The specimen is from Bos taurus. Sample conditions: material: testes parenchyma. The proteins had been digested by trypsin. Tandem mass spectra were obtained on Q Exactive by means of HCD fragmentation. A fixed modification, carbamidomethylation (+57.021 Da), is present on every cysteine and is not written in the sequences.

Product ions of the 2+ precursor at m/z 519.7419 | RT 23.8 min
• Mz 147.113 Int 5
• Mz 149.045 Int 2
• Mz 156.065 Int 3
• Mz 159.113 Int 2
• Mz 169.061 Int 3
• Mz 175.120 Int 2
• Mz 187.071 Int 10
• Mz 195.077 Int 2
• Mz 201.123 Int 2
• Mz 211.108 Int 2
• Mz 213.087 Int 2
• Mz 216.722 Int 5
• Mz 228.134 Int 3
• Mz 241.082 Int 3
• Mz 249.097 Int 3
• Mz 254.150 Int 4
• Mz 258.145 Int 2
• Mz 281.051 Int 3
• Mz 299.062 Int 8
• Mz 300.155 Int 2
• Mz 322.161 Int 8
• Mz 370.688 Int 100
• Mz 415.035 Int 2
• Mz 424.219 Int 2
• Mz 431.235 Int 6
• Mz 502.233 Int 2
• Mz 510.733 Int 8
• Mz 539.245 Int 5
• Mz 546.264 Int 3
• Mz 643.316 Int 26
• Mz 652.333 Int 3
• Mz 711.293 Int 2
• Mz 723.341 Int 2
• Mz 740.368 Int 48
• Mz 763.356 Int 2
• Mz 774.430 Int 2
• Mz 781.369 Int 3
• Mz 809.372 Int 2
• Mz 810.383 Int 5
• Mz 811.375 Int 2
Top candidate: QEEIDNYK (prob. 0.90)
Modifications: none
Mass error: +2.6 ppm
Share of listed intensity explained: 11%
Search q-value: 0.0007
Organism: Bos taurus
Measured neutral mass: 1037.469 Da
Residues the ladder does not order: Q1-E2, N6-Y7
Annotation: 147.113 (y1); 424.219 (y3); 539.245 (y4); 652.333 (y5); 781.369 (y6); 763.356 (y6-H2O); 241.082 (b2-NH3); 711.293 (b6-H2O); 510.733 (parent-H2O++)
Looks chimeric with: EGIPPDQQR, charge 2, m/z 520.26; its peaks: 175.120 (y1); 187.071 (b2); 300.155 (b3); 431.235 (y3); 546.264 (y4); 643.316 (y5); 740.368 (y6)